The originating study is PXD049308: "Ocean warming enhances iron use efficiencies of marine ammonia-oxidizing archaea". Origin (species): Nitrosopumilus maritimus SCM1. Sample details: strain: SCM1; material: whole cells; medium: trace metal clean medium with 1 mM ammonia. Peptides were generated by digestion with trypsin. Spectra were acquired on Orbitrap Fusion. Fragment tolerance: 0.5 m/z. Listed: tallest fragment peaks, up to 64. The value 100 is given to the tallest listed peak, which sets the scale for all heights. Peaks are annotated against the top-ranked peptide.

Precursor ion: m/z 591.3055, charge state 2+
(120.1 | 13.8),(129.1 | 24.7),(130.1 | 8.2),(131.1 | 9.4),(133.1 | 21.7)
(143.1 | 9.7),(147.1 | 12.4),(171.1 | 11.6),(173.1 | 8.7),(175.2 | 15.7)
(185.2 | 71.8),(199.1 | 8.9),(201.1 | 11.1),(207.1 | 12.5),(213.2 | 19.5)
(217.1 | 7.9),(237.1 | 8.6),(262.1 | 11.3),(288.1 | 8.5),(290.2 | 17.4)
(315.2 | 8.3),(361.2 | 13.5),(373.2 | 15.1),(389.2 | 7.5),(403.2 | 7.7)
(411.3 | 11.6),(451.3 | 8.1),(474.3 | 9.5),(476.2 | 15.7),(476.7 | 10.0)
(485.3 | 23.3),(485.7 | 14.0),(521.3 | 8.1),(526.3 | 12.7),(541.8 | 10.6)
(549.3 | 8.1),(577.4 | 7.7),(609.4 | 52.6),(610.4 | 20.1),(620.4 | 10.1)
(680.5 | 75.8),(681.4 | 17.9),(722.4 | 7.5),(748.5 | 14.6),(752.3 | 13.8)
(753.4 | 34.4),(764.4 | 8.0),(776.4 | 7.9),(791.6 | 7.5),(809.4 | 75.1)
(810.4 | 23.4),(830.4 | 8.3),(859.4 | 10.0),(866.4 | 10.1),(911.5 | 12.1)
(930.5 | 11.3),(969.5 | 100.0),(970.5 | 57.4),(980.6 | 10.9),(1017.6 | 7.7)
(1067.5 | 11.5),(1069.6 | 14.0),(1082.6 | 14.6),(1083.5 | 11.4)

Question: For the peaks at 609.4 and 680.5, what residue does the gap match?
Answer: Peak-to-peak difference 71.1; matches alanine (A), residue mass 71.0.

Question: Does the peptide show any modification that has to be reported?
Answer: Yes, the peptide bears carbamidomethylation on C3.

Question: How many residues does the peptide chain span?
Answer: Number of residues: 10.

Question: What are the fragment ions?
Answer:
ion	m/z
y1	175.2
a2	185.2
b2	213.2
b3	373.2
y3	451.3
a4	474.3
y8++ or b4-NH3	485.3
y9++	541.8
y5	609.4
y5 iso1	610.4
y6	680.5
y6 iso1	681.4
y7-H2O	791.6
y7	809.4
y7 iso1	810.4
a8	866.4
y8	969.5
y8 iso1	970.5
y9	1082.6
y9 iso1	1083.5

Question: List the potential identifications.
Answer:
- VLC[+57.0215]EAGTYIR (prob. 99%)

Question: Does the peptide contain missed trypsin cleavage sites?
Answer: There are none.

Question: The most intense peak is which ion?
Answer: The peak at m/z 969.5 comes from y8, that is, the last 8 residues (CEAGTYIR), charge 1+.

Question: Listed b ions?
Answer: b2 and b3.

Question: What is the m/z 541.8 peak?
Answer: At m/z 541.8 the ion is y9++, which denotes the last 9 residues (LCEAGTYIR), charge 2+.